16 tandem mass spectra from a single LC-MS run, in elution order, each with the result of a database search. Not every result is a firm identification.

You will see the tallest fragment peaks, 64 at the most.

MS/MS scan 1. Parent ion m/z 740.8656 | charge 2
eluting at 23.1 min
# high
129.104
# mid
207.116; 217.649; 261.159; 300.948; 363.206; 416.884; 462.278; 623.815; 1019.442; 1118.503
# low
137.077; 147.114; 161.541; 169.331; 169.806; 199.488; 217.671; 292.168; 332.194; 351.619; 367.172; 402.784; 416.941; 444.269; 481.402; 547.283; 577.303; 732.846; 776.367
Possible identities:
1) AYKVDQNDNTANK (confidence 0.99)
Intensity explained: 70%
Backbone bonds with an ion: 9 of 12
Source protein: dextransucrase (KIJ07_01180, A0ABS7V231)
Position in protein: 541-553
Protein's organism: Leuconostoc gelidum
Precursor neutral mass: 1479.717 Da
Annotation: 129.104 y1-H2O; 147.114 y1; 207.116 a2; 261.159 y2; 292.168 internal YK; 332.194 y3; 363.206 b3; 444.269 b4-H2O; 462.278 b4; 547.283 y5; 577.303 b5; 623.815 y11++; 776.367 y7; 1019.442 y9; 1118.503 y10

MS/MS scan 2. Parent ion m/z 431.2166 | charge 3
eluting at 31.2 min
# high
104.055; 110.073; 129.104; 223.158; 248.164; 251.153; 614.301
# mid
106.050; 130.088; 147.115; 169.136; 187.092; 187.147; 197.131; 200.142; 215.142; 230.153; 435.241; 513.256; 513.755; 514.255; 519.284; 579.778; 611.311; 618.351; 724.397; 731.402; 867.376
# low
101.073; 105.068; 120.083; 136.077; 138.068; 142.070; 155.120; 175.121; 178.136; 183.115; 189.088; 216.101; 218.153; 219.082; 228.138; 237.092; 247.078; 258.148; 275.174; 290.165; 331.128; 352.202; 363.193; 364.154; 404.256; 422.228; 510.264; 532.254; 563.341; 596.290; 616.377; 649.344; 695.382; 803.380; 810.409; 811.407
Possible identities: none found
Precursor neutral mass: 1290.628 Da

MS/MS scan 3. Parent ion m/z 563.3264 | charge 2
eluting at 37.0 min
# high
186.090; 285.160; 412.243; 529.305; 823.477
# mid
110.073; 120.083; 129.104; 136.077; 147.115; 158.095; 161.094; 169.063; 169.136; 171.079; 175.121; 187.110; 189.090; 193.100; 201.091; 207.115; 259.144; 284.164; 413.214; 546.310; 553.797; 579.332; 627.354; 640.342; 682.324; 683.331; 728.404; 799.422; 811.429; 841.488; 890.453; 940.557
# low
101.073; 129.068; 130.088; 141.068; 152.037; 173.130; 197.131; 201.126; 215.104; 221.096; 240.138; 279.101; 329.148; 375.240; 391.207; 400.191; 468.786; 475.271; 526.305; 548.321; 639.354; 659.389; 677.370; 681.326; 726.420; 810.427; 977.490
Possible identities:
1) TSLPVTLHEK selected as M+1 (confidence 0.99)
Intensity explained: 28%
Backbone bonds with an ion: 6 of 9
Source protein: 23S rRNA (Uracil(1939)-C(5))-methyltransferase RlmD (rlmD, A0A9Q3XTB7)
Position in protein: 4-13
Protein's organism: Leuconostoc gasicomitatum
Precursor neutral mass: 1124.638 Da (M+1 peak)
Annotation: 110.073 immonium H; 129.104 y1-H2O; 130.088 y1-NH3; 147.115 y1; 161.094 a2; 171.079 b2-H2O; 189.090 b2; 284.164 b3-H2O; 412.243 y7++; 468.786 y8++; 526.305 y4; 627.354 y5; 677.370 internal PVTLHE; 726.420 y6; 823.477 y7

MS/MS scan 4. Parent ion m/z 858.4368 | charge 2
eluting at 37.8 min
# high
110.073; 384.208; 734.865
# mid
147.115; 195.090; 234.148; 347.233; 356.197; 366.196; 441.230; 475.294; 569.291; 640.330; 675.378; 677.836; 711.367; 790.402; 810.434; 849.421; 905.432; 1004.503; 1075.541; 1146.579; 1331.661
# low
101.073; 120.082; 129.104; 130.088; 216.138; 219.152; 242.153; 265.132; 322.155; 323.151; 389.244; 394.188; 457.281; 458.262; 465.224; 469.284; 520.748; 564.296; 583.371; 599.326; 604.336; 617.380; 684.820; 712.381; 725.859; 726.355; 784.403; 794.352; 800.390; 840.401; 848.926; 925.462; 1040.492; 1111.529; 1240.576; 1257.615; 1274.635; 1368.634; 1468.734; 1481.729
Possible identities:
1) FVHGQAAVDDAEQLSK selected as M+1 (confidence 0.99)
Intensity explained: 88%
Backbone bonds with an ion: 15 of 15
Precursor neutral mass: 1714.859 Da (M+1 peak)
Annotation: 101.073 immonium Q; 110.073 immonium H; 120.082 immonium F; 129.104 y1-H2O; 130.088 y1-NH3; 147.115 y1; 195.090 internal HG; 216.138 y2-H2O; 219.152 a2; 234.148 y2; 242.153 internal QL; 323.151 internal HGQ; 347.233 y3; 366.196 b3-H2O; 384.208 b3; 394.188 internal HGQA; 441.230 b4; 457.281 y4-H2O; 458.262 y4-NH3; 475.294 y4; 520.748 b10++; 569.291 b5; 604.336 y5; 640.330 b6; 675.378 y6; 684.820 b13++; 711.367 b7; 725.859 y14-H2O++; 726.355 y14-NH3++; 734.865 y14++; 784.403 y15++; 790.402 y7; 810.434 b8; 848.926 parent-H2O++; 849.421 parent-NH3++; 905.432 y8; 925.462 b9; 1004.503 y9; 1040.492 b10; 1075.541 y10; 1111.529 b11; 1146.579 y11; 1240.576 b12; 1257.615 y12-NH3; 1274.635 y12; 1331.661 y13; 1368.634 b13; 1468.734 y14; 1481.729 b14

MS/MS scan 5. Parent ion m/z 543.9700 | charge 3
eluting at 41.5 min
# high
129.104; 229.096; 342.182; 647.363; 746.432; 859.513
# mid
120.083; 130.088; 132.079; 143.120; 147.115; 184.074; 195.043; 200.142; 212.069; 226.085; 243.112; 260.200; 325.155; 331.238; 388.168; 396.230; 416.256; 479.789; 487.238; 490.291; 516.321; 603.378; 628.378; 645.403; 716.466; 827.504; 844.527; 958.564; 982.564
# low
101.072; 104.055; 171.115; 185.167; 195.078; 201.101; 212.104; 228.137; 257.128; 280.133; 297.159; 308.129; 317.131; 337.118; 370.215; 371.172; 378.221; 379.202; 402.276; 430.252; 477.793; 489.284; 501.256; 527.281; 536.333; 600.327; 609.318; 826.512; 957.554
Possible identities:
1) NPNTMLVDVTKPATK selected as M+1 (confidence 0.90)
Intensity explained: 22%
Backbone bonds with an ion: 7 of 14
Source protein: ATP-binding protein (KIJ12_05355, A0A9Q3SYV5)
Position in protein: 381-395
Protein's organism: Leuconostoc gasicomitatum
Precursor neutral mass: 1628.888 Da (M+1 peak)
Annotation: 104.055 immonium M; 129.104 y1-H2O; 130.088 y1-NH3; 147.115 y1; 195.078 b2-NH3; 212.104 b2; 416.256 y4; 430.252 y8++; 479.789 y9++; 536.333 y10++; 628.378 y6-NH3; 645.403 y6; 859.513 y8; 958.564 y9

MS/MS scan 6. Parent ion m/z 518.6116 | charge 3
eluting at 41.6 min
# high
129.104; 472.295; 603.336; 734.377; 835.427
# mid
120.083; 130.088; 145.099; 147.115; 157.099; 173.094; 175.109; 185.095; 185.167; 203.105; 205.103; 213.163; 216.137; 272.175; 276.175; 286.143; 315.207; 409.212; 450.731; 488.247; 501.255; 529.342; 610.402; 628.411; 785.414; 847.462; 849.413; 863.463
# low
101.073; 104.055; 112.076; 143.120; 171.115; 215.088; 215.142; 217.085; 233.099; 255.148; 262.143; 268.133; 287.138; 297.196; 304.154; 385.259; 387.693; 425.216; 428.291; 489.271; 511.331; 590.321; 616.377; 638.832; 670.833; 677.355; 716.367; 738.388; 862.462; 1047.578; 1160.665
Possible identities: not identified
Precursor neutral mass: 1552.813 Da

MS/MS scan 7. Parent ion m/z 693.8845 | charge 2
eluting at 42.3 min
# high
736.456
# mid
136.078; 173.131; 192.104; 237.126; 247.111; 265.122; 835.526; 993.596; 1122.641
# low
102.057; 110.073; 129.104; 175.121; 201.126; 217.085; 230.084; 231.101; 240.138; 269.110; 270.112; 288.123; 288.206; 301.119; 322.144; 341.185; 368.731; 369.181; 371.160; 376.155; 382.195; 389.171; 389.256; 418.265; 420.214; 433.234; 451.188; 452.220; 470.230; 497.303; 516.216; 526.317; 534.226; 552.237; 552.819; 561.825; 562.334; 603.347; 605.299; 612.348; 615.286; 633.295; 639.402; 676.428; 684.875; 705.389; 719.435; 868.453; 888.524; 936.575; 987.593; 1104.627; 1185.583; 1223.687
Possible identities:
1) YTEGTVPLHTLR (confidence 0.99)
Intensity explained: 82%
Backbone bonds with an ion: 11 of 11
Source protein: Small ribosomal subunit protein uS3 (rpsC, A0AB35G0I9)
Position in protein: 176-187
Protein's organism: Leuconostoc gelidum
Precursor neutral mass: 1385.754 Da
Annotation: 102.057 immonium E; 110.073 immonium H; 136.078 immonium Y; 173.131 internal TV-CO; 175.121 y1; 201.126 internal TV; 231.101 internal TE; 237.126 a2; 247.111 b2-H2O; 265.122 b2; 270.112 internal TEG-H2O; 288.123 internal TEG; 288.206 y2; 368.731 y6++; 376.155 b3-H2O; 389.171 internal TEGT; 389.256 y3; 418.265 y7++; 451.188 b4; 497.303 y9++; 526.317 y4; 534.226 b5-H2O; 552.237 b5; 552.819 y10-H2O++; 561.825 y10++; 603.347 y11-H2O++; 612.348 y11++; 633.295 b6-H2O; 639.402 y5; 684.875 parent-H2O++; 719.435 y6-NH3; 736.456 y6; 835.526 y7; 936.575 y8; 993.596 y9; 1104.627 y10-H2O; 1122.641 y10; 1223.687 y11

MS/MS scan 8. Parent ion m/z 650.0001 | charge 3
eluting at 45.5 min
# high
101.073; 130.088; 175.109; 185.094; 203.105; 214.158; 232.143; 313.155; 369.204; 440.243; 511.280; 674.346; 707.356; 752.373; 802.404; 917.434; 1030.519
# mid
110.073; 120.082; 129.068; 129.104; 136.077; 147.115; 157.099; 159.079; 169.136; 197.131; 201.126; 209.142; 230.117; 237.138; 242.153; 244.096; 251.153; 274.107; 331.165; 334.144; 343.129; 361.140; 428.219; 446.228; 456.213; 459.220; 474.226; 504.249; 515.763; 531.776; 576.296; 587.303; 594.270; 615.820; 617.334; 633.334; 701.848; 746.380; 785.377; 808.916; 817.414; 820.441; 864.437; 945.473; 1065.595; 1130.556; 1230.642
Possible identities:
1) TTQITGDSIIDQYAAHGR selected as M+1 (confidence 0.99)
Intensity explained: 66%
Backbone bonds with an ion: 13 of 17
Precursor neutral mass: 1946.978 Da (M+1 peak)
Annotation: 101.073 immonium Q; 110.073 immonium H; 136.077 immonium Y; 159.079 internal TG; 175.109 a2; 185.094 b2-H2O; 201.126 internal SI; 203.105 b2; 214.158 internal QI-CO; 230.117 internal TQ; 232.143 y2; 242.153 internal QI; 244.096 internal DQ; 274.107 internal TGD; 313.155 b3-H2O; 331.165 b3; 361.140 internal TGDS; 369.204 y3; 440.243 y4; 459.220 y8++; 511.280 y5; 515.763 y9++; 615.820 y11++; 674.346 y6; 701.848 y13++; 752.373 y14++; 785.377 y7-NH3; 802.404 y7; 808.916 y15++; 864.437 y16-NH3++; 917.434 y8; 1030.519 y9; 1230.642 y11

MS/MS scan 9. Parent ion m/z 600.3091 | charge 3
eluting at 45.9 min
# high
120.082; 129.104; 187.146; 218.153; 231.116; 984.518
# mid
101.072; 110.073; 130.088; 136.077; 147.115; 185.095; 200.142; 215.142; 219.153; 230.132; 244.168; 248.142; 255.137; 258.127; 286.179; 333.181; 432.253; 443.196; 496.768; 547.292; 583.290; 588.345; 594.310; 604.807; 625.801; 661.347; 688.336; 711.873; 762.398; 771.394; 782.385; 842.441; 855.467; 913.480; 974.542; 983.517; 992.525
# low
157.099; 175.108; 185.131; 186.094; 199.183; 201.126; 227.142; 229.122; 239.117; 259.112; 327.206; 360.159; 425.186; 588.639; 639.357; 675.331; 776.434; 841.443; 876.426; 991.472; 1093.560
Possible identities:
1) QFTTLDTHD(-h2o)GIGVVDAK (confidence 0.85)
Intensity explained: 68%
Backbone bonds with an ion: 12 of 16
Precursor neutral mass: 1797.905 Da
Annotation: 101.072 a1; 110.073 immonium H; 120.082 immonium F; 129.104 y1-H2O; 130.088 y1-NH3; 147.115 y1; 157.099 internal GV; 187.146 internal TL-CO; 200.142 y2-H2O; 201.126 y2-NH3; 215.142 internal TL; 218.153 y2; 229.122 internal LD; 239.117 internal TH; 248.142 a2; 258.127 b2-H2O; 259.112 b2-NH3; 327.206 internal GIGV; 333.181 y3; 360.159 b3-NH3; 432.253 y4; 496.768 y10++; 547.292 y11++; 588.345 y6; 594.310 parent-H2O+++; 604.807 y12++; 625.801 b12-H2O++; 661.347 y13++; 675.331 b13-H2O++; 688.336 b6-H2O; 711.873 y14++; 762.398 y15++; 782.385 b15-H2O++; 855.467 y9; 992.525 y10

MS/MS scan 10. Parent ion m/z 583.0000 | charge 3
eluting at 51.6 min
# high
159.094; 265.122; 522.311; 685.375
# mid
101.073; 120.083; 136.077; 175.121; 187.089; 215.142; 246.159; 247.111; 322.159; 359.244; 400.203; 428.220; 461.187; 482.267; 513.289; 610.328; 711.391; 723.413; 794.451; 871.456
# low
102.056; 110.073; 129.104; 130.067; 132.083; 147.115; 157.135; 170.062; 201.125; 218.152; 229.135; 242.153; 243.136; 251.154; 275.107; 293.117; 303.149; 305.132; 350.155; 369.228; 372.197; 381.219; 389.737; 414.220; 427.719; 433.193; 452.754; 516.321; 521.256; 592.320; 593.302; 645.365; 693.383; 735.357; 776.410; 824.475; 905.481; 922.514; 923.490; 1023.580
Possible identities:
1) VYHLPTIQAIQTYAK selected as M+1 (confidence 0.99)
Intensity explained: 30%
Backbone bonds with an ion: 11 of 14
Precursor neutral mass: 1745.978 Da (M+1 peak)
Annotation: 101.073 immonium Q; 110.073 immonium H; 129.104 y1-H2O; 136.077 immonium Y; 147.115 y1; 201.125 y2-NH3; 218.152 y2; 381.219 y3; 400.203 b3; 414.220 internal YHL; 452.754 y8-H2O++; 482.267 y4; 513.289 b4; 592.320 y5-H2O; 593.302 y5-NH3; 610.328 y5; 693.383 b6-H2O; 711.391 b6; 723.413 y6; 794.451 y7; 824.475 b7; 905.481 y8-NH3; 922.514 y8; 1023.580 b9

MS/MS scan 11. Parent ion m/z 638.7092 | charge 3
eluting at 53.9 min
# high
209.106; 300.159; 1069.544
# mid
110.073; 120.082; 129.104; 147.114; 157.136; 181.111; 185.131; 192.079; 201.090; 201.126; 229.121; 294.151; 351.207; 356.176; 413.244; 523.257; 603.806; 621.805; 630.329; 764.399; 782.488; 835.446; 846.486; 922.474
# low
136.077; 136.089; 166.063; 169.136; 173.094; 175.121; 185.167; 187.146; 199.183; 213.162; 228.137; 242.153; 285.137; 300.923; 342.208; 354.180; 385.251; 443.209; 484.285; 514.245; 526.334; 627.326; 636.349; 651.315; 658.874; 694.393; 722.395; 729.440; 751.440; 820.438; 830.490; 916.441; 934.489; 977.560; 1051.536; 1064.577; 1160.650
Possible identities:
1) IADLLAGVNTVPIKVDM(ox)K selected as M+1 (confidence 0.99)
Intensity explained: 28%
Backbone bonds with an ion: 10 of 17
Precursor neutral mass: 1913.106 Da (M+1 peak)
Annotation: 129.104 y1-H2O; 147.114 y1; 157.136 a2; 185.131 b2; 228.137 internal AGV; 242.153 internal LAG; 294.151 y2; 300.159 b3; 342.208 internal DLL; 385.251 a4; 413.244 b4; 526.334 b5; 636.349 y5; 658.874 y12++; 694.393 y13++; 782.488 y7-CH4SO; 846.486 y7; 1160.650 y10

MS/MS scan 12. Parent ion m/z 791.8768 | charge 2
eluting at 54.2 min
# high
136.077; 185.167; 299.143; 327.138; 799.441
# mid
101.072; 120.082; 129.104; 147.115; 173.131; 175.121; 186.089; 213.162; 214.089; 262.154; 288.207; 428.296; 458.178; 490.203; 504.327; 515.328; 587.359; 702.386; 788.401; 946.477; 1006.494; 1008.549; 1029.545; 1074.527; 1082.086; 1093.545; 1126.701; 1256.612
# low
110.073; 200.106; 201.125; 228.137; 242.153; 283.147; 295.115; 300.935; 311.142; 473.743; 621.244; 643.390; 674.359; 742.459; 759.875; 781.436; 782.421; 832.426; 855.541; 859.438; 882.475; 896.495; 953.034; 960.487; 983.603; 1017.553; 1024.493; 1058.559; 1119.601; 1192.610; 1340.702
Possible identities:
1) YYYFM(ox)PN(deam)GIELR (confidence 0.99)
Intensity explained: 55%
Backbone bonds with an ion: 8 of 11
Source protein: dextransucrase (KIJ07_01180, A0ABS7V231)
Position in protein: 1200-1211
Protein's organism: Leuconostoc gelidum
Precursor neutral mass: 1581.739 Da
Annotation: 120.082 immonium F; 136.077 immonium Y; 175.121 y1; 283.147 internal YF-CO; 288.207 y2; 295.115 internal FM(ox); 299.143 a2; 311.142 internal YF; 327.138 b2; 458.178 internal YFM(ox); 473.743 y8++; 490.203 b3; 587.359 y5; 621.244 internal YYFM(ox); 702.386 y6; 759.875 parent-CH4SO++; 781.436 y7-H2O; 782.421 y7-NH3; 799.441 y7; 882.475 y8-CH4SO; 946.477 y8; 1029.545 y9-CH4SO; 1093.545 y9; 1192.610 y10-CH4SO; 1256.612 y10

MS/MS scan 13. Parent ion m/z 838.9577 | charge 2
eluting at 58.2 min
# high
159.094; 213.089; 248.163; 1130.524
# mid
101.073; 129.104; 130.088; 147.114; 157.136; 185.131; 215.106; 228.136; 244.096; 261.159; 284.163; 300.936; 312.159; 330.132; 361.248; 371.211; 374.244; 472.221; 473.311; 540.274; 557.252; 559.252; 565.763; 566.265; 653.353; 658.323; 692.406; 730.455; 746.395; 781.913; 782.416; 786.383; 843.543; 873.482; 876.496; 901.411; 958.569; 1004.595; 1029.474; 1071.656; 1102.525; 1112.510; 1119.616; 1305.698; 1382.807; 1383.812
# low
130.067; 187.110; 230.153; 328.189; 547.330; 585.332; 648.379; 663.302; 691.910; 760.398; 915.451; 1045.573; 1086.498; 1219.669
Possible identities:
1) LAWWDKDITWITK selected as M+1 (confidence 0.99)
Intensity explained: 37%
Backbone bonds with an ion: 12 of 12
Precursor neutral mass: 1675.901 Da (M+1 peak)
Annotation: 129.104 y1-H2O; 130.088 y1-NH3; 147.114 y1; 157.136 a2; 159.094 immonium W; 185.131 b2; 230.153 y2-H2O; 248.163 y2; 361.248 y3; 371.211 b3; 547.330 y4; 648.379 y5; 653.353 y10++; 746.395 y11++; 781.913 y12++; 782.416 y12++ isotope; 876.496 y7; 915.451 b7; 1004.595 y8; 1119.616 y9; 1305.698 y10

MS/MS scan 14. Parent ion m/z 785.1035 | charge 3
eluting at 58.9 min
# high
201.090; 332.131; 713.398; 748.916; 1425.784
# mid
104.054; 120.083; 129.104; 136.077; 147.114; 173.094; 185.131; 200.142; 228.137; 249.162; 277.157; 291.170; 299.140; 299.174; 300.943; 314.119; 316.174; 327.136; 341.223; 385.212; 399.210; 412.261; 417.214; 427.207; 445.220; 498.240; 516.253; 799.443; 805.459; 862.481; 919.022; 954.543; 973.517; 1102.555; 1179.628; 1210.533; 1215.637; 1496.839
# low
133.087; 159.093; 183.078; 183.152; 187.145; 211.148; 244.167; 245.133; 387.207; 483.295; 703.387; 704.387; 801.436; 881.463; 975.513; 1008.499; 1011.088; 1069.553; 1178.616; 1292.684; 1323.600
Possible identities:
1) EAMLALNIAPIIEPVRGGTDGSK selected as M+1 (confidence 0.99)
Intensity explained: 73%
Backbone bonds with an ion: 13 of 22
Source protein: Peptidase T (pepT, A0ABP2B5R6)
Position in protein: 344-366
Protein's organism: Leuconostoc gasicomitatum
Precursor neutral mass: 2352.289 Da (M+1 peak)
Annotation: 104.054 immonium M; 129.104 y1-H2O; 147.114 y1; 173.094 a2; 183.078 b2-H2O; 183.152 internal PI-CO; 185.131 internal LA; 200.142 internal LN-CO; 201.090 b2; 211.148 internal PI; 228.137 internal LN; 245.133 internal ML; 291.170 y3; 299.174 internal ALN; 314.119 b3-H2O; 316.174 internal AML; 332.131 b3; 341.223 internal LNI; 412.261 internal LALN; 427.207 b4-H2O; 445.220 b4; 498.240 b5-H2O; 516.253 b5; 704.387 y14-H2O++; 713.398 y14++; 748.916 y15++; 805.459 y16++; 862.481 y17++; 919.022 y18++; 954.543 y19++; 973.517 y10; 1011.088 y20++; 1102.555 y11; 1215.637 y12; 1425.784 y14; 1496.839 y15

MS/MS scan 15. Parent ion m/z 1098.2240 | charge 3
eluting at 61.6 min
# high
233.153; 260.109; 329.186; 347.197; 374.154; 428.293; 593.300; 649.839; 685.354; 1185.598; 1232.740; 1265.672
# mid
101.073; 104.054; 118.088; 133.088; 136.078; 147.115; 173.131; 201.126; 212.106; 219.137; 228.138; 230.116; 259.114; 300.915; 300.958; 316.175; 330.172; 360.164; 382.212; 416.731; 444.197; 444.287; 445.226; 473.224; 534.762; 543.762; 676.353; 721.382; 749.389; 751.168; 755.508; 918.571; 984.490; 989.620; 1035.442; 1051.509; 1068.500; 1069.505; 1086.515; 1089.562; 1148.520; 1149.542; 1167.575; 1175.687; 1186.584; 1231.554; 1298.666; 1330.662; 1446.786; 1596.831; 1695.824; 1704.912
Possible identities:
1) EQGLANSGDTIVIAAGVPMSQSGTTN(deam)MITVQTV selected as M+1 (confidence 0.40)
2) EQGLANSGDTIVIAAGVPMSQ(deam)SGTTNMITVQTV selected as M+1 (confidence 0.10)
3) EQGLANSGDTIVIAAGVPMSQSGTTNMITVQTV selected as M+2 (confidence 0.05)
Precursor neutral mass: 3291.650 Da (M+1 peak)
Annotation for the first candidate: 101.073 immonium Q; 104.054 immonium M; 118.088 y1; 201.126 y2-H2O; 219.137 y2; 228.138 internal AGV; 230.116 a2; 329.186 y3-H2O; 330.172 y3-NH3; 347.197 y3; 360.164 internal N(deam)MI; 444.197 internal PMSQ; 1068.500 b11-H2O; 1069.505 b11-NH3; 1086.515 b11; 1167.575 b12-H2O; 1185.598 b12; 1298.666 b13; 1596.831 b17; 1695.824 y16

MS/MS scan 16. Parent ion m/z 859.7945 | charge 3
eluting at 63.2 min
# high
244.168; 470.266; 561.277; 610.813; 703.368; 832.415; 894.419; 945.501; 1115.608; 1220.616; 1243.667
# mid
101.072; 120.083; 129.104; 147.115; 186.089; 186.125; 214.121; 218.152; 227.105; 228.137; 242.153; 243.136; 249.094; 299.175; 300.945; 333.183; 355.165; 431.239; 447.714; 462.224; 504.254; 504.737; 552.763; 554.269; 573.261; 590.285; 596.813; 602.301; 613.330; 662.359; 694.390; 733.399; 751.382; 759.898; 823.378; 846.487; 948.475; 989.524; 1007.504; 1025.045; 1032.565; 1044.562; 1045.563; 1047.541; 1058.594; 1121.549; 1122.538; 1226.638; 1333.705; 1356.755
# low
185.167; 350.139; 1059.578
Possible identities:
1) INDHSQQALNVIQGILELQEDAK selected as M+1 (confidence 0.99)
Intensity explained: 71%
Backbone bonds with an ion: 17 of 22
Precursor neutral mass: 2576.362 Da (M+1 peak)
Annotation: 101.072 immonium Q; 129.104 y1-H2O; 147.115 y1; 186.089 internal QG; 186.125 internal NV-CO; 214.121 internal NV; 218.152 y2; 228.137 b2; 242.153 internal IQ; 243.136 internal LE; 299.175 internal ALN; 333.183 y3; 447.714 b8++; 462.224 y4; 504.254 b9++; 552.763 b10-NH3++; 561.277 b10++; 573.261 y5-NH3; 590.285 y5; 602.301 b11-NH3++; 610.813 b11++; 613.330 y11-H2O++; 703.368 y6; 751.382 b14-NH3++; 759.898 b14++; 823.378 b7; 832.415 y7; 894.419 b8; 945.501 y8; 1007.504 b9; 1058.594 y9; 1115.608 y10; 1121.549 b10; 1220.616 b11; 1226.638 y11-NH3; 1243.667 y11; 1333.705 b12; 1356.755 y12

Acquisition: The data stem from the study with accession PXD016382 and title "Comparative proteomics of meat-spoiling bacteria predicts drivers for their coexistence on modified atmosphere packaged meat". Recorded for this sample: material: bacterial cells; medium: meat simulation medium; time: exponential growth phase. The peptides result from digestion with trypsin. Which instrument and fragmentation? Q Exactive HF-X and HCD.